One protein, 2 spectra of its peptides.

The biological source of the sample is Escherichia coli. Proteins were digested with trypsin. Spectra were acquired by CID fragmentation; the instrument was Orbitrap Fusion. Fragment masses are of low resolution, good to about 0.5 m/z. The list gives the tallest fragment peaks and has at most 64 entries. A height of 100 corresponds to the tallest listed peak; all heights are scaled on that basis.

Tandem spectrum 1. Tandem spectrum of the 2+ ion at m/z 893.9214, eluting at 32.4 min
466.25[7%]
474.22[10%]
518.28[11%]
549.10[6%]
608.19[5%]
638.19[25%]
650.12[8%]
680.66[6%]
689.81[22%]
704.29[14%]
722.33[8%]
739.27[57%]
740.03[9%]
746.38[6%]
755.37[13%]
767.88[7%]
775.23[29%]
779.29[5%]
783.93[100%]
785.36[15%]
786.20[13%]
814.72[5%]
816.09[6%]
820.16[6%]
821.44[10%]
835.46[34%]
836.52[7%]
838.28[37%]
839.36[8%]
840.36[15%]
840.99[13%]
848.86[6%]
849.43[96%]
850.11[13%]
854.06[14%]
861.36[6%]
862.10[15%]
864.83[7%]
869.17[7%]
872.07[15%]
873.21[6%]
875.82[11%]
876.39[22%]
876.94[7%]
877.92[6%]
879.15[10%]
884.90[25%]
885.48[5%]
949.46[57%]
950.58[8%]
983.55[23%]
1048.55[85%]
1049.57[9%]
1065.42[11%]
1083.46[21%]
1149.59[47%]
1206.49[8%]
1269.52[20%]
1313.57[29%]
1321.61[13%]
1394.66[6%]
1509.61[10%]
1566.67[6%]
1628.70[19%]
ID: [+229.1629]-YNTNGGIVTGDGMGMA (99%)
Ion assignments:
466.25[7%] <y5>
474.22[10%] <?>
518.28[11%] <?>
549.10[6%] <?>
608.19[5%] <b3>
638.19[25%] <y7>
650.12[8%] <?>
680.66[6%] <?>
689.81[22%] <?>
704.29[14%] <b4-18>
722.33[8%] <b4>
739.27[57%] <y8>
740.03[9%] <?>
746.38[6%] <?>
755.37[13%] <?>
767.88[7%] <?>
775.23[29%] <?>
779.29[5%] <b5>
783.93[100%] <?>
785.36[15%] <?>
786.20[13%] <?>
814.72[5%] <?>
816.09[6%] <?>
820.16[6%] <?>
821.44[10%] <?>
835.46[34%] <?>
836.52[7%] <?>
838.28[37%] <y9>
839.36[8%] <y9 isotope>
840.36[15%] <?>
840.99[13%] <?>
848.86[6%] <?>
849.43[96%] <?>
850.11[13%] <?>
854.06[14%] <?>
861.36[6%] <?>
862.10[15%] <?>
864.83[7%] <?>
869.17[7%] <?>
872.07[15%] <?>
873.21[6%] <?>
875.82[11%] <?>
876.39[22%] <?>
876.94[7%] <?>
877.92[6%] <?>
879.15[10%] <?>
884.90[25%] <p-18^2+>
885.48[5%] <?>
949.46[57%] <b7>
950.58[8%] <b7 isotope>
983.55[23%] <?>
1048.55[85%] <b8>
1049.57[9%] <b8 isotope>
1065.42[11%] <y12>
1083.46[21%] <?>
1149.59[47%] <b9>
1206.49[8%] <b10>
1269.52[20%] <?>
1313.57[29%] <?>
1321.61[13%] <b11>
1394.66[6%] <y15>
1509.61[10%] <b13>
1566.67[6%] <b14>
1628.70[19%] <?>

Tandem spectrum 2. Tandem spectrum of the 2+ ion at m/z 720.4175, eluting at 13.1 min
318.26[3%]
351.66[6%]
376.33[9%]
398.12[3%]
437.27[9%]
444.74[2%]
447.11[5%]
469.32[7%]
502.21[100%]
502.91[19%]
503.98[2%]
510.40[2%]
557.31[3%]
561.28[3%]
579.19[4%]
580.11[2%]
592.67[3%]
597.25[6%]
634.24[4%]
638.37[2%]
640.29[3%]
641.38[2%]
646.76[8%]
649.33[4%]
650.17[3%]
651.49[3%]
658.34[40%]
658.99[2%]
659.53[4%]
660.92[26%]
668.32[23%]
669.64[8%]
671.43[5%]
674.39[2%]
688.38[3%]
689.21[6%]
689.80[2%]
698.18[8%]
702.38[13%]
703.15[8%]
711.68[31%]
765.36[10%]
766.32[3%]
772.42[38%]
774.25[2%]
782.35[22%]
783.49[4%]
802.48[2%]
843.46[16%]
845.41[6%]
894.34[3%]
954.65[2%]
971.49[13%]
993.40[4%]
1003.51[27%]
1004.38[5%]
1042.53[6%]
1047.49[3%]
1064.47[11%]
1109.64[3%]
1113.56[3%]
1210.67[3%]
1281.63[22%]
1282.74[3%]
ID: AAIAAAQANPNAK[+229.1629] (99%)
Ion assignments:
318.26[3%] <?>
351.66[6%] <?>
376.33[9%] <y1>
398.12[3%] <b5>
437.27[9%] <?>
444.74[2%] <?>
447.11[5%] <?>
469.32[7%] <b6>
502.21[100%] <?>
502.91[19%] <?>
503.98[2%] <?>
510.40[2%] <?>
557.31[3%] <y9^2+>
561.28[3%] <y3>
579.19[4%] <b7-18>
580.11[2%] <?>
592.67[3%] <?>
597.25[6%] <b7>
634.24[4%] <?>
638.37[2%] <?>
640.29[3%] <?>
641.38[2%] <?>
646.76[8%] <?>
649.33[4%] <y11^2+>
650.17[3%] <?>
651.49[3%] <?>
658.34[40%] <y4>
658.99[2%] <?>
659.53[4%] <?>
660.92[26%] <?>
668.32[23%] <b8>
669.64[8%] <?>
671.43[5%] <?>
674.39[2%] <?>
688.38[3%] <?>
689.21[6%] <?>
689.80[2%] <?>
698.18[8%] <?>
702.38[13%] <?>
703.15[8%] <?>
711.68[31%] <p-18^2+>
765.36[10%] <b9-17>
766.32[3%] <b9-17 isotope>
772.42[38%] <y5>
774.25[2%] <?>
782.35[22%] <b9>
783.49[4%] <b9 isotope>
802.48[2%] <?>
843.46[16%] <y6>
845.41[6%] <?>
894.34[3%] <?>
954.65[2%] <?>
971.49[13%] <y7>
993.40[4%] <b11>
1003.51[27%] <?>
1004.38[5%] <?>
1042.53[6%] <y8>
1047.49[3%] <b12-17>
1064.47[11%] <b12>
1109.64[3%] <?>
1113.56[3%] <y9>
1210.67[3%] <?>
1281.63[22%] <?>
1282.74[3%] <?>

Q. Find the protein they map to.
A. Fumarate reductase flavoprotein subunit (frdA, P00363).

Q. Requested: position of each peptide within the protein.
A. AAIAAAQANPNAK (20-32), YNTNGGIVTGDGMGMA (202-217).

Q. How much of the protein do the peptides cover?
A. The protein has 602 residues and they cover 29 of them (5%).